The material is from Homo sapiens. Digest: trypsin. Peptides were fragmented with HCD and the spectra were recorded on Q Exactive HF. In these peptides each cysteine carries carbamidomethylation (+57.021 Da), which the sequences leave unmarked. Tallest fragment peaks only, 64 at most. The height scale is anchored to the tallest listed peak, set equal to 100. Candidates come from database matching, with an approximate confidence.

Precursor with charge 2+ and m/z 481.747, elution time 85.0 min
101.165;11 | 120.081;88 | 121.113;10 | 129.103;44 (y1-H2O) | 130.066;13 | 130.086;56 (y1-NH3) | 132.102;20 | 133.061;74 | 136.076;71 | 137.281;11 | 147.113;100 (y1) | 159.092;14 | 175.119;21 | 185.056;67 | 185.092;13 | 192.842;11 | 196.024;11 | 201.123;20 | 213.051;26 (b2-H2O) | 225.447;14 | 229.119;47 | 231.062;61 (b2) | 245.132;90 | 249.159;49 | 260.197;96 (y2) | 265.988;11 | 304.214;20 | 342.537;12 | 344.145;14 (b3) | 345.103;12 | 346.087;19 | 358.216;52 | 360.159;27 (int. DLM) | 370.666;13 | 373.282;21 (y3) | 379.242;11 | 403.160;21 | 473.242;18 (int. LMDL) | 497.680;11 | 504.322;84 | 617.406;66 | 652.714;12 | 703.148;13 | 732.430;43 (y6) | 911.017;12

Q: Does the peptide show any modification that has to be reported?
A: No reportable modification.

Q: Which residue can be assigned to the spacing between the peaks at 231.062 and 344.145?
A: The spacing comes out at 113.083. That corresponds to leucine or isoleucine (L/I), residue mass 113.084.

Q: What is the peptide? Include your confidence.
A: DDLMDLIK
ID confidence: 99%

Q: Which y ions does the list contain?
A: y1, y2, y3 and y6.